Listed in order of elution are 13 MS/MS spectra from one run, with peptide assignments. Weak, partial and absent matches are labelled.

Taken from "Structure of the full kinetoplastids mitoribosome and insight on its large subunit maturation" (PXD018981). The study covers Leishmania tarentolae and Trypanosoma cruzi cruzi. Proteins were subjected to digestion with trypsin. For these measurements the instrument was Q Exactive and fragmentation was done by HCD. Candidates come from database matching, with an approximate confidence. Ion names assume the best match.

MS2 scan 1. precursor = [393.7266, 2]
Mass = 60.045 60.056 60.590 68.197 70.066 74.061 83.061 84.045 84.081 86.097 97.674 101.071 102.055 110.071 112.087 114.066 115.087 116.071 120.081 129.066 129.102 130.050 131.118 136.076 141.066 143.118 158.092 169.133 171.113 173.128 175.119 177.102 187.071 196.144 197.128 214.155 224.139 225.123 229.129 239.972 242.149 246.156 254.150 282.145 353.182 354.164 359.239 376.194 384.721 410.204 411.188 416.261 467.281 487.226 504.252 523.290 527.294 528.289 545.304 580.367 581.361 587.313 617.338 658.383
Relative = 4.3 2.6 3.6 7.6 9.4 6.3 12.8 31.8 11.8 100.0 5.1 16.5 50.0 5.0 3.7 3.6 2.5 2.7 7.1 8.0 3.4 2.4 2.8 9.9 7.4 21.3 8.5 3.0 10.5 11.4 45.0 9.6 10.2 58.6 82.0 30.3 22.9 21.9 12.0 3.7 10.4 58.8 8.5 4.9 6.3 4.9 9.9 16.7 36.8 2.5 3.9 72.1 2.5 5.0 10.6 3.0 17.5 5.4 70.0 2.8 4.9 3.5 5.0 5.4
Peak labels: 175.119 y(1) +R, 246.156 y(2) +A, 359.239 y(3) +I, 416.261 y(4) +G, 545.304 y(5) +E, 658.383 y(6) +L, 242.149 b(2) +QL, 158.092 y(1)-NH3, 229.129 y(2)-NH3, 527.294 y(5)-H2O, 224.139 b(2)-H2O, 225.123 b(2)-NH3, 353.182 b(3)-H2O, 354.164 b(3)-NH3, 410.204 b(4)-H2O, 411.188 b(4)-NH3, 523.290 b(5)-H2O, 101.071 a(1), 214.155 a(2), 384.721 precursor-H2O(2+), 143.118 int. GI-CO, 171.113 int. GI, 187.071 int. EG, 84.045 imm(E-H2O), 86.097 imm(L/I), 102.055 imm(E), 112.087 imm(R-NH3)
Candidate peptides:
1. QLEGIAR, high
PTMs: none
Theoretical neutral mass: 785.4396 Da
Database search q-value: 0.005
Taxon: Leishmania tarentolae

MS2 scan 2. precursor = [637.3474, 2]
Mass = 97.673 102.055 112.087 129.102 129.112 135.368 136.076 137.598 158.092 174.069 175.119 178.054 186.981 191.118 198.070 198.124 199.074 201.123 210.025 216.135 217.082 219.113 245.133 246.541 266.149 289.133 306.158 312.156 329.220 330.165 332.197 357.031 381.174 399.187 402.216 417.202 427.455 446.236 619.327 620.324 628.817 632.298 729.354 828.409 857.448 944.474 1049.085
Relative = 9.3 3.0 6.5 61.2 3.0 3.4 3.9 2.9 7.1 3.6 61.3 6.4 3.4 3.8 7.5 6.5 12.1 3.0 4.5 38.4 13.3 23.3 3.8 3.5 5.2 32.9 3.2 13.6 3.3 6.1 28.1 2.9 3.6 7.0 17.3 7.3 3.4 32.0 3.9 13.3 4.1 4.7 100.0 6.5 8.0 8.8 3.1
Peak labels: 175.119 y(1) +R, 217.082 b(2) +TD, 330.165 b(3) +L, 417.202 b(4) +S, 158.092 y(1)-NH3, 199.074 b(2)-H2O, 312.156 b(3)-H2O, 399.187 b(4)-H2O, 112.087 imm(R-NH3), 129.112 imm(R)
Candidate peptides:
1. TDLSGLQDLRR, low

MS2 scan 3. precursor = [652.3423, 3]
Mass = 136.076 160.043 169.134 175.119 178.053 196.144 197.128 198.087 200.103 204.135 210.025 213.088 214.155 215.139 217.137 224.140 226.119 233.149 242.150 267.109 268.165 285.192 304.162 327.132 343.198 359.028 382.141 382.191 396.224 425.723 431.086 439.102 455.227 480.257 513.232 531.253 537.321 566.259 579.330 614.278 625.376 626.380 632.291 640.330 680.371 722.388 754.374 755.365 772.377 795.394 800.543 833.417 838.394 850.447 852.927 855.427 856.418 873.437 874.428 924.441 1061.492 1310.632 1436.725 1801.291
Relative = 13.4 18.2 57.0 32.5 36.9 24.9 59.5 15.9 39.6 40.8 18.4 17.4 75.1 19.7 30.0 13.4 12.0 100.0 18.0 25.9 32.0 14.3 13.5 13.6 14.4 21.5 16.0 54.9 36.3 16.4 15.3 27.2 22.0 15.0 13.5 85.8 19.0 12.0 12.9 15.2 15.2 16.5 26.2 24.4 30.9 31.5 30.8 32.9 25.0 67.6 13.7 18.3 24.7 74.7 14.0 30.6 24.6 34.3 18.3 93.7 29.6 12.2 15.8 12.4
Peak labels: none
Candidate peptides: unknown

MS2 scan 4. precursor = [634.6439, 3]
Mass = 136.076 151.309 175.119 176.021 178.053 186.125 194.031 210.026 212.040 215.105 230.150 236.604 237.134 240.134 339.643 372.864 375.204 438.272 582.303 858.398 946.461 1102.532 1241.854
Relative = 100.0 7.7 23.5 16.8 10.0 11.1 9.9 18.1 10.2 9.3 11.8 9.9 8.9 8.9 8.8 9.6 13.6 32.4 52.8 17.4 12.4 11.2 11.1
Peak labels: none
Candidate peptides: unknown

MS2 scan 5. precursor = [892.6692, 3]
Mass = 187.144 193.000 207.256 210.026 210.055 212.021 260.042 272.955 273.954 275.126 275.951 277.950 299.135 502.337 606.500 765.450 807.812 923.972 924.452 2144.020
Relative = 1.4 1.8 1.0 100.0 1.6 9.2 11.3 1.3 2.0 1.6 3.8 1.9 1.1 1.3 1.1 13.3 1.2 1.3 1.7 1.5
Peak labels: none
Candidate peptides: no confident match

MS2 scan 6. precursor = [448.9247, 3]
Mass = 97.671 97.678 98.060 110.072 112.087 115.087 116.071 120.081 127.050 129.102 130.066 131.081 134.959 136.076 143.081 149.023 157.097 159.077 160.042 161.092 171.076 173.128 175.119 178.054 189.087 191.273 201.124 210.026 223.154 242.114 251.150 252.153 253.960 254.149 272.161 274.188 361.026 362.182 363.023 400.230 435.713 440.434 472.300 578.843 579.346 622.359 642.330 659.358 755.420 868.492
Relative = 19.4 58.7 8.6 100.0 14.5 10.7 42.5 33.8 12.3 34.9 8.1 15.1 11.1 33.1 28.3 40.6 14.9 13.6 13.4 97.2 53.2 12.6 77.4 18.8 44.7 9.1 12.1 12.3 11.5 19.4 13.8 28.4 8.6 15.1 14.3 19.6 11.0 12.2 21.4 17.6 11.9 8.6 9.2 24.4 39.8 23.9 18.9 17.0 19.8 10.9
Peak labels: 175.119 y(1) +R, 659.358 y(5), 578.843 y(10)(2+), 622.359 y(11)(2+) +S, 189.087 b(2) +TS, 642.330 y(5)-NH3, 755.420 y(6)-NH3, 868.492 y(7)-NH3, 171.076 b(2)-H2O, 242.114 b(3)-H2O, 161.092 a(2), 254.149 int. ASL-H2O, 272.161 int. ASL, 112.087 imm(R-NH3)
Candidate peptides:
1. TSASLLLQEARR, medium

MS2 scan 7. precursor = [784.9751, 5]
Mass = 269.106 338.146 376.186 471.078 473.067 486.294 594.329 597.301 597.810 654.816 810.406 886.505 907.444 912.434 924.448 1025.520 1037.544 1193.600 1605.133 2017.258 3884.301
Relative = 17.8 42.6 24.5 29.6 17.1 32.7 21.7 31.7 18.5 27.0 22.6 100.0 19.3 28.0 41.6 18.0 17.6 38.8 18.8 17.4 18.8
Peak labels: none
Candidate peptides: unknown

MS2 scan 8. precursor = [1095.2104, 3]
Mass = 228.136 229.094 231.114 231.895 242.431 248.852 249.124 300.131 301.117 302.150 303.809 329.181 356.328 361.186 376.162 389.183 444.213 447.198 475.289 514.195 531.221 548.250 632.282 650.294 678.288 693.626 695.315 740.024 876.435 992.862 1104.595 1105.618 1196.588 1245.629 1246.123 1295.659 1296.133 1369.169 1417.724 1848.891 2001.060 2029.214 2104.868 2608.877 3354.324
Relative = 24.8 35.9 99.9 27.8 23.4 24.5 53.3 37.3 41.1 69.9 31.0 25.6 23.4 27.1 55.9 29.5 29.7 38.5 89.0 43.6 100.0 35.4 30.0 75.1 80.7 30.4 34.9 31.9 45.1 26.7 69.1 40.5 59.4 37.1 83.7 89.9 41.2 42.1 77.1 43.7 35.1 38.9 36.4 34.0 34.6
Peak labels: 475.289 y(4), 1104.595 y(9), 1417.724 y(12) +PTD, 1848.891 y(16), 1245.629 y(22)(2+), 249.124 b(2) +FT, 548.250 b(5) +ANN, 695.315 b(6) +F, 231.114 b(2)-H2O, 302.150 b(3)-H2O, 531.221 b(5)-NH3, 678.288 b(6)-NH3, 876.435 b(8)-NH3, 228.136 int. NI, 229.094 int. NN, 300.131 int. ANN, 329.181 int. TNI, 361.186 int. NFV, 376.162 int. NNF, 447.198 int. ANNF, 1246.123 y(22)(2+) 13C
Candidate peptides:
1. FTANNFVVTNIDVQSSEPTDEKTRDSLQK, fairly high
PTMs: none
Theoretical neutral mass: 3282.6004 Da
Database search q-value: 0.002
Taxon: Leishmania tarentolae

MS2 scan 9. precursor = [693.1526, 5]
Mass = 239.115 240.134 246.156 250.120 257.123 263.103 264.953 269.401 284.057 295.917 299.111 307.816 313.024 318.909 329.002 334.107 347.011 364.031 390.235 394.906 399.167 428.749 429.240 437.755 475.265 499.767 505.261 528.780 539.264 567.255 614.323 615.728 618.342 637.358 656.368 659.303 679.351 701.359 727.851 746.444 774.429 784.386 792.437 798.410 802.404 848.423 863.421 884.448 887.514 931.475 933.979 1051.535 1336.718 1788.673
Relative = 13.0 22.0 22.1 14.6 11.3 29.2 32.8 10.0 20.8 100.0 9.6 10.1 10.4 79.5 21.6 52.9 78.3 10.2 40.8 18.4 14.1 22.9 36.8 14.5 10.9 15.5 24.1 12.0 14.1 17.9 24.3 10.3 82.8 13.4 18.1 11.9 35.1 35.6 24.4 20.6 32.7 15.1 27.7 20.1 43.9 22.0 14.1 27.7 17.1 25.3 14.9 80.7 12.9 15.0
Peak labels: none
Candidate peptides: not identified

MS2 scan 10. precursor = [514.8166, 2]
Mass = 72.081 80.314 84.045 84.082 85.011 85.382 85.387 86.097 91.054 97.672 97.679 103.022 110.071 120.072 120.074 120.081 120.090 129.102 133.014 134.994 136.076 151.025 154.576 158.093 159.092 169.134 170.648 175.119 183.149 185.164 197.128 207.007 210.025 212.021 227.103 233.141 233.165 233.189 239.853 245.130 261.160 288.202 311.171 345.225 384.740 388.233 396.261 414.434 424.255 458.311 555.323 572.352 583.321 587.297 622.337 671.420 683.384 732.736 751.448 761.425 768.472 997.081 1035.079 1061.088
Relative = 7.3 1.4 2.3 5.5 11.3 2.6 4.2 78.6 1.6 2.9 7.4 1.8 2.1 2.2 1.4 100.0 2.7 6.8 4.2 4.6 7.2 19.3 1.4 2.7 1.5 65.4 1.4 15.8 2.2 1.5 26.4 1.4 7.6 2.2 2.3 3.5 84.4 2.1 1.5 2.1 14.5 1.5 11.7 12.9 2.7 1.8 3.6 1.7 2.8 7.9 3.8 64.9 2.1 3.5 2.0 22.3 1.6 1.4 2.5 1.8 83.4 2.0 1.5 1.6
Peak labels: none
Candidate peptides: not identified

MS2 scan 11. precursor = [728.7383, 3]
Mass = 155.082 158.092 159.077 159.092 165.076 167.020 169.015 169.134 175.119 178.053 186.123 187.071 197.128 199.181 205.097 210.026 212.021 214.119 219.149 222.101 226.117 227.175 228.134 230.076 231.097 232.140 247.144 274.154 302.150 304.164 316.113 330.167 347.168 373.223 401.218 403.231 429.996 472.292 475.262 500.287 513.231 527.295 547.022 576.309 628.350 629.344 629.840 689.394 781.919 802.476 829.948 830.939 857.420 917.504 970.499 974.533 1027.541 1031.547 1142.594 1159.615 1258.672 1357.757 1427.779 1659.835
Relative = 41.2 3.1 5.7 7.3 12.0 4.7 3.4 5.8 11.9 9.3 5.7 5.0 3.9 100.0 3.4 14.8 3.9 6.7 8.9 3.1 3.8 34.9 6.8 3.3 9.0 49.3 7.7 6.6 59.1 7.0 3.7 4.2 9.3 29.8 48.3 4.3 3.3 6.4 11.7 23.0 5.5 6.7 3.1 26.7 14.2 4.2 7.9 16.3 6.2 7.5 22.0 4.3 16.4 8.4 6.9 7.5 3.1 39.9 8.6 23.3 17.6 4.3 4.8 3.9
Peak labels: none
Candidate peptides: unknown

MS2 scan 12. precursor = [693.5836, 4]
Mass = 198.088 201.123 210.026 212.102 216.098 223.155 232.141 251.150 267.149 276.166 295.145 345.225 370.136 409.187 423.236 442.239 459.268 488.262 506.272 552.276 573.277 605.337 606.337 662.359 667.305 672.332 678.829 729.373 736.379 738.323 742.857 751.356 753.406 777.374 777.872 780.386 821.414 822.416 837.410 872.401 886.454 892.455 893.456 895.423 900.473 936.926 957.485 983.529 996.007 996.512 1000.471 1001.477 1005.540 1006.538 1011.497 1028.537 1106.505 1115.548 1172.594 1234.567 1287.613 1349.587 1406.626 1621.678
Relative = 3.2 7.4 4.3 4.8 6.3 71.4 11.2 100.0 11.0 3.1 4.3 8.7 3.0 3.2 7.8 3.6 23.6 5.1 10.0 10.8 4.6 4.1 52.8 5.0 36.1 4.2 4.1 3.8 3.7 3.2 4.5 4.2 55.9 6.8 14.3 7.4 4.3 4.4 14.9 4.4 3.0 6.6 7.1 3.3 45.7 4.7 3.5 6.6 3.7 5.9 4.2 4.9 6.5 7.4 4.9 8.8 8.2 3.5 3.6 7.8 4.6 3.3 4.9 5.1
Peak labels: 232.141 y(2) +GR, 345.225 y(3) +L, 459.268 y(4) +N, 606.337 y(5) +F, 753.406 y(6) +F, 900.473 y(7) +F, 1028.537 y(8) +Q, 1172.594 y(10) +GS, 251.150 b(2) +HL, 506.272 b(5) +PGT, 605.337 b(6) +V, 662.359 b(7) +G, 573.277 b(12)(2+), 678.829 b(14)(2+) +PN, 742.857 b(15)(2+) +Q, 442.239 y(4)-NH3, 736.379 y(6)-NH3, 1011.497 y(8)-NH3, 488.262 b(5)-H2O, 1000.471 b(20)-H2O(2+), 223.155 a(2), 198.088 int. SQ-H2O, 201.123 int. TV, 212.102 int. PN, 216.098 int. SQ, 267.149 int. FF-CO, 295.145 int. FF, 409.187 int. FFN
Candidate peptides:
1. HLPGTVGMAHSGPNQNGSQFFFNLGR with an M+1 precursor, fairly high
PTMs: none
Theoretical neutral mass: 2769.3194 Da

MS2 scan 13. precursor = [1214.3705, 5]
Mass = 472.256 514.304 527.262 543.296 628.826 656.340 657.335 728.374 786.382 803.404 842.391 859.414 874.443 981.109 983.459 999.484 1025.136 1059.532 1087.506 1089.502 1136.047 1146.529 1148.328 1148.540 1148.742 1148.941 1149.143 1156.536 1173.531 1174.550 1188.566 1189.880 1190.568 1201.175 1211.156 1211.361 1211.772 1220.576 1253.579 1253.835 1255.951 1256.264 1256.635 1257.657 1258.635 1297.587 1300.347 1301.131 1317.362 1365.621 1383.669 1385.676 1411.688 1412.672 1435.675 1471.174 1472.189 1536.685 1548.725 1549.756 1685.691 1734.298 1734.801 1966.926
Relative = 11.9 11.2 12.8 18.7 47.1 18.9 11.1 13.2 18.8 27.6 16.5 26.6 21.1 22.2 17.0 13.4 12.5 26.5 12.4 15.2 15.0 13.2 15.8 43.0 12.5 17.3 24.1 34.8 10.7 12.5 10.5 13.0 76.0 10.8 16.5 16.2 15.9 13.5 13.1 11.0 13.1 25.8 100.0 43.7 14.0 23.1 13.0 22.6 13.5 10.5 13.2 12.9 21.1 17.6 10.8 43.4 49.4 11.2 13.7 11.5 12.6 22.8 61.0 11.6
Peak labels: none
Candidate peptides: unidentified